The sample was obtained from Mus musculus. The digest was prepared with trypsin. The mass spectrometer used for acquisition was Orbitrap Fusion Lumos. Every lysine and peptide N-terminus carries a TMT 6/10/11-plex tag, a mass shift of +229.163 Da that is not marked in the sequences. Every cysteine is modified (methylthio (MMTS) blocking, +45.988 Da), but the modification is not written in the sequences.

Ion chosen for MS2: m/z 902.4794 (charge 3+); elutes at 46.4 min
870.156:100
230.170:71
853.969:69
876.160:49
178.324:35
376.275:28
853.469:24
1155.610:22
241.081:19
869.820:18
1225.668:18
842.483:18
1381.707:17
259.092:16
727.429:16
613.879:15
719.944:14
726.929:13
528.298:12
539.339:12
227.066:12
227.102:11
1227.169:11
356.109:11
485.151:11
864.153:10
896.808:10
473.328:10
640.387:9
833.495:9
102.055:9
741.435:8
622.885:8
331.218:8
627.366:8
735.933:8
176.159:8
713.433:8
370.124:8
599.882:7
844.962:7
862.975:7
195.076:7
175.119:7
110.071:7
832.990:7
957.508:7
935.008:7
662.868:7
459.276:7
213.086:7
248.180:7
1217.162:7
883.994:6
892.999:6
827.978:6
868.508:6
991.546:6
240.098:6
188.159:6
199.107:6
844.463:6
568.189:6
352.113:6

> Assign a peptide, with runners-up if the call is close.
1) TQS(+79.97)VLKEPEPTDTTTYK	99%

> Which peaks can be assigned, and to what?
ion	m/z
imm E	102.06
tag ion	230.17
b1	331.22
y1	376.28
b2	459.28
b3-H3PO4	528.30
y2	539.34
b7-H3PO4²⁺	613.88
b4-H3PO4	627.37
y3	640.39
b7²⁺	662.87
b9-H3PO4²⁺	726.93
b9-H3PO4²⁺ 13C	727.43
y4	741.44
y5	842.48
precursor-H3PO4³⁺	869.82
precursor-NH3³⁺	896.81
y6	957.51
y8	1155.61
y10	1381.71

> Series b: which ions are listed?
b1, b2 and b7.

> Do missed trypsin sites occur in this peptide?
Uncut after K6; total 1.

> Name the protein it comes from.
NADH dehydrogenase [ubiquinone] flavoprotein 3, mitochondrial (Ndufv3, Q8BK30), residues 52 to 68.

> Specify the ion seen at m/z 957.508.
Identity of m/z 957.508: y6 - the last 6 residues (DTTTYK), charge 1+.